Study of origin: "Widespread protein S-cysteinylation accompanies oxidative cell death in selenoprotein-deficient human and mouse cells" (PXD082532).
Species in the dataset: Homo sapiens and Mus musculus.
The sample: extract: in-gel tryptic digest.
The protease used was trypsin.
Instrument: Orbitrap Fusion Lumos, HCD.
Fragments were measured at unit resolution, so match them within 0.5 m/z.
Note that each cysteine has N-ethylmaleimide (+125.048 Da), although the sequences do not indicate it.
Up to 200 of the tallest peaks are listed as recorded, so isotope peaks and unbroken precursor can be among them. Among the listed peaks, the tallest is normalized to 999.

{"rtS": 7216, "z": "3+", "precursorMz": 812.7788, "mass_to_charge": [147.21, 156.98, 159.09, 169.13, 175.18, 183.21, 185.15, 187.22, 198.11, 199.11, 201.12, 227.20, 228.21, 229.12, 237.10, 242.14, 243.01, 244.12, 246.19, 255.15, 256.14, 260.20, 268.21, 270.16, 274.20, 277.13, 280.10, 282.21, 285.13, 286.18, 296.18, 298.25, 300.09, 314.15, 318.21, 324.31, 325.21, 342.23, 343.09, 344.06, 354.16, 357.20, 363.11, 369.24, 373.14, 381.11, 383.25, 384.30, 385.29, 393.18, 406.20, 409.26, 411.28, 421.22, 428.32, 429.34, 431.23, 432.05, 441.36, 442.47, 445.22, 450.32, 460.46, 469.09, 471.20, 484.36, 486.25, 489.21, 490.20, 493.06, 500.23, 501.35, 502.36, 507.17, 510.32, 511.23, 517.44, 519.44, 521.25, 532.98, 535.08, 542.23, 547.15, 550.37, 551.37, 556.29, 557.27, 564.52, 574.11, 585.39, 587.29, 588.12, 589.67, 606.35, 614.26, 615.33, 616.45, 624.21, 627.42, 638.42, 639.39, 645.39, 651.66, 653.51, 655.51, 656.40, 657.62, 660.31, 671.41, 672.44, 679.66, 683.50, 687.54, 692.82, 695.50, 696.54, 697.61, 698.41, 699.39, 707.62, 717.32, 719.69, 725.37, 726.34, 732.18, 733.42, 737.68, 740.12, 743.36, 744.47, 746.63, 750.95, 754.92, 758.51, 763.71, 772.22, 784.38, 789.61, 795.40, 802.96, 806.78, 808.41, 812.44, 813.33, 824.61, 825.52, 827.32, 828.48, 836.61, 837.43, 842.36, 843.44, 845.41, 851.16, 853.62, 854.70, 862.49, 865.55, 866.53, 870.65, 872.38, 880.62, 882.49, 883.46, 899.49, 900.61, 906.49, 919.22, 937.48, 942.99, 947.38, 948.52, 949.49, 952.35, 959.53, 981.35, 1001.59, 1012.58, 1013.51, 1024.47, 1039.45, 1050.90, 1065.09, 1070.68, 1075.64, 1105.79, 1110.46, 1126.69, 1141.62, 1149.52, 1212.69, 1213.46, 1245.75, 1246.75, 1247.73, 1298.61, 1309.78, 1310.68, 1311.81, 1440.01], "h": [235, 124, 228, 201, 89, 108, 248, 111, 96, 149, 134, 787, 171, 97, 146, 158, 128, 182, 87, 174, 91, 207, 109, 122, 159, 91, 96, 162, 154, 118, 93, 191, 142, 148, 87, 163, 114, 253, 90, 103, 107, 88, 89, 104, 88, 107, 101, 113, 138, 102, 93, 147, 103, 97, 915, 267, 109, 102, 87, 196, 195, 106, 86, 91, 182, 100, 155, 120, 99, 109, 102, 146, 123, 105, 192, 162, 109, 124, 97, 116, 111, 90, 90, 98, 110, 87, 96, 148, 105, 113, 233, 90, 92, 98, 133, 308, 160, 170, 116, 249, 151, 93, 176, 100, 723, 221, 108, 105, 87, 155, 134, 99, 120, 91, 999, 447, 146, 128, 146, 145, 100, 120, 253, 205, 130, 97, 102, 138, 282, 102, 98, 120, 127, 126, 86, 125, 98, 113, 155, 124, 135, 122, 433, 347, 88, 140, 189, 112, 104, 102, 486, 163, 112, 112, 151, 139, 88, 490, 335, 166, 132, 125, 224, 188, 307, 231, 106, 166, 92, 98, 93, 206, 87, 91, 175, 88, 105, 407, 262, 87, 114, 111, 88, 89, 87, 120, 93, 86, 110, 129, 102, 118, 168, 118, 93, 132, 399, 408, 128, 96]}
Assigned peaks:
147.21	y1
260.20	y2
428.32	y4
638.42	y6
695.50	y7
865.55	y9
1012.58	y10
1212.69	y12
1309.78	y13
655.51	y13^2+
255.15	b2
342.23	b3
615.33	b5
743.36	b6
842.36	b7
899.49	b8
948.52	b18^2+
510.32	b4-18
725.37	b6-18
882.49	b8-17
227.20	a2
159.09	immonium W
429.34	y4 13C
616.45	b5 13C
696.54	y7 13C
744.47	b6 13C
843.44	b7 13C
866.53	y9 13C
1013.51	y10 13C
1310.68	y13 13C
Top candidate: [+42.0106]-IVSWSQVGVEPSIM[+15.9949]GIGPIPAIK
Posterior probability: 75%
Runners-up: none of these (25%)
Precursor neutral mass: 2435.315 Da